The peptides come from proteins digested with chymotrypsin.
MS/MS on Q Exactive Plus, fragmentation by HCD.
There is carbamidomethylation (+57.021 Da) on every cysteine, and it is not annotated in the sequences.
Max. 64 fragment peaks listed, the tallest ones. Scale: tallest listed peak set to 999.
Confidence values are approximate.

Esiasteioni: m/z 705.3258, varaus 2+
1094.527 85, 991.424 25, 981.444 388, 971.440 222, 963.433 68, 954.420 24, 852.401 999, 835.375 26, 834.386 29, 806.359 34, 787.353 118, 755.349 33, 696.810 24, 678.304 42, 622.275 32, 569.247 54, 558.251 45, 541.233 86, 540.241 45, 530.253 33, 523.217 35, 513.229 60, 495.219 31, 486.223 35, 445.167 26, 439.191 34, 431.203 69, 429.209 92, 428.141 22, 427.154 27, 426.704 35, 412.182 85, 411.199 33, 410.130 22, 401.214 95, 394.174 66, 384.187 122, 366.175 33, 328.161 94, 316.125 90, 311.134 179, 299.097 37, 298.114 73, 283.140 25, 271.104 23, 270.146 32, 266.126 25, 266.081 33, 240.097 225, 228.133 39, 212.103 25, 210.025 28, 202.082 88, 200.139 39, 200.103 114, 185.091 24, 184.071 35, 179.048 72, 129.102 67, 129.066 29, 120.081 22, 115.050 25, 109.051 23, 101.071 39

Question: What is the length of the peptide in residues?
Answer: 13 amino acid residues.

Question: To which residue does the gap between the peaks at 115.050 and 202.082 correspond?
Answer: The gap amounts to 87.032; the matching residue is serine (S) at residue mass 87.032.

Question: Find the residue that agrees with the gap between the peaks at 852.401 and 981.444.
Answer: That is a gap of 129.043, so it matches glutamate (E) (residue mass 129.043).

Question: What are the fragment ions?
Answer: 115.050 [b_2] | 120.081 [immonium F] | 184.071 [b_3-H2O] | 185.091 [PS internal] | 200.139 [NI-CO internal] | 202.082 [b_3] | 228.133 [NI internal] | 298.114 [b_4-H2O] | 299.097 [b_4-NH3] | 316.125 [b_4] | 401.214 [a_5] | 411.199 [b_5-H2O] | 412.182 [b_5-NH3] | 426.704 [y_7++] | 429.209 [b_5] | 530.253 [a_6] | 540.241 [b_6-H2O] | 558.251 [b_6] | 569.247 [y_4] | 696.810 [precursor-NH3++] | 755.349 [y_6] | 834.386 [y_7-H2O] | 835.375 [y_7-NH3] | 852.401 [y_7] | 963.433 [y_8-H2O] | 981.444 [y_8] | 1094.527 [y_9]

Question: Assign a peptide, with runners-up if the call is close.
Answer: GGSNIEPSVRSCF
Estimated confidence: 0.99
Competing matches: none found

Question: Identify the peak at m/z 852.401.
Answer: At m/z 852.401 the ion is y_7, which denotes the last 7 residues (PSVRSCF), charge 1+.

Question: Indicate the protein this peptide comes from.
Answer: Dystrophin (DMD, P11532), residues 3255 to 3267 (not unique: other genes encoding it, 1).

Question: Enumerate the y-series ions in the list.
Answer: y4, y6, y7, y8 and y9.

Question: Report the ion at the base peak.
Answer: The signal at m/z 852.401 corresponds to y_7, namely the last 7 residues (PSVRSCF), charge 1+.